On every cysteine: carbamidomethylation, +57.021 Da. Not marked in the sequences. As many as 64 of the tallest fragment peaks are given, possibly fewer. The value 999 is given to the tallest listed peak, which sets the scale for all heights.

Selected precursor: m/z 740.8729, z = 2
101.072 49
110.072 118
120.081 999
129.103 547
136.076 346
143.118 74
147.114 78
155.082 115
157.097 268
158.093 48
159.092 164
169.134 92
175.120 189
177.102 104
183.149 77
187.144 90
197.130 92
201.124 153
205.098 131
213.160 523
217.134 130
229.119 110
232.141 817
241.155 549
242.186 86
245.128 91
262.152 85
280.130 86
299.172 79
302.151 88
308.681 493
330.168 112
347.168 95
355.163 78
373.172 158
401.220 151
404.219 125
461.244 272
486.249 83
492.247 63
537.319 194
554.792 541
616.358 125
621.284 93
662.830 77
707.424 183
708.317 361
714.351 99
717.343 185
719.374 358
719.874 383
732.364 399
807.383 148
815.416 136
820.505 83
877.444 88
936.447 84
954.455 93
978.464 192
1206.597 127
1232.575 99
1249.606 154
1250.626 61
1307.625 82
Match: (carb)-ITDLYTDLRDGR - 0.85
Formula: C62H101N19O23
Error: -0.4 ppm
Bond coverage: 6 of 11
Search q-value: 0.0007
Protein: Spectrin beta chain, non-erythrocytic 1 (SPTBN1, Q01082)
Protein positions: 75-86
Organism: Homo sapiens
Precursor neutral mass: 1479.731 Da
Peaks accounted for: 129.103 (a1), 136.076 (imm Y), 157.097 (b1), 158.093 (y1-NH3), 175.120 (y1), 232.141 (y2), 330.168 (int TDL), 347.168 (y3), 355.163 (b3-H2O), 373.172 (b3), 554.792 (y9++), 616.358 (y5), 662.830 (y11++), 714.351 (y6-NH3), 732.364 (precursor-NH3++), 1232.575 (b10-NH3), 1249.606 (b10), 1307.625 (y11-NH3)

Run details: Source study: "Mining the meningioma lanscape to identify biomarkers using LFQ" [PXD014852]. Sample from Homo sapiens. Sample conditions: material: brain tumor tissue; clinical group: meningioma. enzyme=trypsin. Note that the data were acquired on Q Exactive with HCD fragmentation.